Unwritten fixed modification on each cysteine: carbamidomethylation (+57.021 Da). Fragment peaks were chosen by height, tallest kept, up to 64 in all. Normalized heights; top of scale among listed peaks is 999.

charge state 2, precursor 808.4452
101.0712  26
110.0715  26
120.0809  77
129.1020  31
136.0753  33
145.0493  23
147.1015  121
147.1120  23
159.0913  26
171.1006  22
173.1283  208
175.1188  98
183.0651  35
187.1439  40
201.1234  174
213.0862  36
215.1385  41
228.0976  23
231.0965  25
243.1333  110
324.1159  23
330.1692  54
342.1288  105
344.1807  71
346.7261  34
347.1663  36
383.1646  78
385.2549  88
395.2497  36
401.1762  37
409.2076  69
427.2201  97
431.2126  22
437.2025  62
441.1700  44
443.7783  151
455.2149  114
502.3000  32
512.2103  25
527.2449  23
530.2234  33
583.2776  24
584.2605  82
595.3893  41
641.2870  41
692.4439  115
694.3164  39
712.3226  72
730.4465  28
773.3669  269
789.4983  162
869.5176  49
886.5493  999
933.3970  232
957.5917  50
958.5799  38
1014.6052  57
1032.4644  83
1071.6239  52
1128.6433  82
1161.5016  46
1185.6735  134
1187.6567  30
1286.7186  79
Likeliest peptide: SLETGGGGAPPPPLPLR - 99%
Mods: none; Molecular formula: C72H118N20O22; Theoretical neutral mass: 1614.8730 Da; Cleavages seen: 13 of 16; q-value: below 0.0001; Organism: Chlamydomonas reinhardtii
Assignments: y1 (175.1188), y3 (385.2549), y5 (595.3893), y6 (692.4439), y7 (789.4983), y8 (886.5493), y8(2+) (443.7783), y9 (957.5917), y10 (1014.6052), y11 (1071.6239), y12 (1128.6433), y13 (1185.6735), y14 (1286.7186), b2 (201.1234), b3 (330.1692), b4 (431.2126), y8-NH3 (869.5176), b6-H2O (527.2449), b7-H2O (584.2605), b8-H2O (641.2870), b9-H2O (712.3226), a2 (173.1283), internal-ET-H2O (213.0862), internal-LE-CO (215.1385), internal-ET (231.0965), internal-LE (243.1333), internal-LET (344.1807), internal-PPPPL (502.3000)

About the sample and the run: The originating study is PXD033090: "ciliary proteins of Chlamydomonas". The sample originates from Chlamydomonas reinhardtii. Recorded for this sample: strain: 21gr (CC-1690, mt+); genotype: wild type; material: cilia. Digestion of the proteins employed trypsin. Note that the data were acquired on Q Exactive HF with HCD fragmentation.